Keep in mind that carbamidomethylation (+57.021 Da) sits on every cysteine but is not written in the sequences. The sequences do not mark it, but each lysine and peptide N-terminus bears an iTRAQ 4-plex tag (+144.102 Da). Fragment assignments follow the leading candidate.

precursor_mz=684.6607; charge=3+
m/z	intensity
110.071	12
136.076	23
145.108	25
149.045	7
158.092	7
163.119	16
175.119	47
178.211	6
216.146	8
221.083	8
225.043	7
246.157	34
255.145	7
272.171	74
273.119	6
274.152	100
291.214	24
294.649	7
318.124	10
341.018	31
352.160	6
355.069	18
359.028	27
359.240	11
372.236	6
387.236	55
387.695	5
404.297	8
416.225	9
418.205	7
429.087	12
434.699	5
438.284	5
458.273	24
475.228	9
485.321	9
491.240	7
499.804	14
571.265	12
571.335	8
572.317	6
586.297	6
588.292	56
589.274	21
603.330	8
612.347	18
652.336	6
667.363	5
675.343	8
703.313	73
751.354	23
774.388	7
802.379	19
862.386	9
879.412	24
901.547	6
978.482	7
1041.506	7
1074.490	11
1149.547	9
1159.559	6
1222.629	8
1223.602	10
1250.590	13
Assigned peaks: 175.119 -> y1+, 491.240 -> y4+, 588.292 -> y5+, 294.649 -> y5++, 751.354 -> y6+, 879.412 -> y7+, 978.482 -> y8+, 1149.547 -> y10+, 1250.590 -> y11+, 675.343 -> y12++, 274.152 -> b1+, 418.205 -> b3+, 475.228 -> b4+, 589.274 -> b5+, 703.313 -> b6+, 802.379 -> b7+, 1074.490 -> b10+, 158.092 -> y1-NH3+, 318.124 -> y2-NH3+, 862.386 -> y7-NH3+, 571.265 -> b5-H2O+, 246.157 -> a1+, 774.388 -> a7+, 273.119 -> internal TGN, 136.076 -> immonium Y, 145.108 -> cleaved tag
Sequence: ESGGNNVTGNVQYPGVCR
Confidence: 0.99
Mods: only the fixed ones
Chemical formula: C81[13C]3H134N27[15N]O30S
Monoisotopic mass: 2050.9612 Da
Precursor error: -0.5 ppm
Explained intensity: 53%
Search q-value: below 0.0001
Taxon: Mus musculus
Neutral mass: 2050.960 Da
Order not shown by the fragments: S2-G3, G9-N10, G15-C17

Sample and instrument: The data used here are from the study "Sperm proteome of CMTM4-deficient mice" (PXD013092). Derived from Mus musculus. Experimental condition: material: sperm; itraq mix: Cmtm4 knockout and wild type. Protease used: trypsin. Acquisition instrument: Q Exactive.